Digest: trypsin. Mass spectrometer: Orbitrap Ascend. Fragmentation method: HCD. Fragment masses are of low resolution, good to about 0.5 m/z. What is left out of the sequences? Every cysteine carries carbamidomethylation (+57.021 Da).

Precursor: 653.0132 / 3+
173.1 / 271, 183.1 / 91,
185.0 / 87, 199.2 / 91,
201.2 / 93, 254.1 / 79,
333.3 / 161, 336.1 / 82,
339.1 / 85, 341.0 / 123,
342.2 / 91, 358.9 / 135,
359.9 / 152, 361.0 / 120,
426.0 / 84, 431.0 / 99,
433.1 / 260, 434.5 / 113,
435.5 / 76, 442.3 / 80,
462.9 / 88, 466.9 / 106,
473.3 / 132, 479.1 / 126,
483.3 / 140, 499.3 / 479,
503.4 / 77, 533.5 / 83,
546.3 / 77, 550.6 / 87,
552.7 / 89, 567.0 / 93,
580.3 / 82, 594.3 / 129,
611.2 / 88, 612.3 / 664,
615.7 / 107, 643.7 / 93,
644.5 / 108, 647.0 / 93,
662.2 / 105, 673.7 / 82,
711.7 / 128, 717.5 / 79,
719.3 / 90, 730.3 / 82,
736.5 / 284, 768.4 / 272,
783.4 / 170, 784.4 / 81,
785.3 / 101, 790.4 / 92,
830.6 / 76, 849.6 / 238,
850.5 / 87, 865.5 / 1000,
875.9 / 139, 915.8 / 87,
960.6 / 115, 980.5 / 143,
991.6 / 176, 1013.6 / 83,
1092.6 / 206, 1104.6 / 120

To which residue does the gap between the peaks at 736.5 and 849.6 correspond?
Taking the difference yields 113.1, in agreement with leucine or isoleucine (L/I), residue mass 113.1.

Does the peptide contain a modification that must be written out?
Yes, this peptide has a heavy SILAC label on K1 and a heavy SILAC label on R18.

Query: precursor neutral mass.
Using (m/z − 1.00728) × 3, the mass is 1956.018 Da.

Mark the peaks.
y3+: 442.3
y4+: 499.3
y5+: 612.3
y7+: 768.4
y8+: 865.5
y9+: 980.5
b3+: 333.3
b7+: 736.5
b8+: 849.6
b10+: 1092.6
b13++: 673.7
b5-H2O+: 503.4
y13++ or b7-NH3+: 719.3
b8+ 13C: 850.5

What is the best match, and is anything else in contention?
K(+8.01)PVSTTNLQDPGVLGCPR(+10.01)
How sure: very high, 99%

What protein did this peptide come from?
Nuclear pore complex protein Nup205 (NUP205, Q92621), residues 1013 to 1030.

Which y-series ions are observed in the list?
y3, y4, y5, y7, y8 and y9.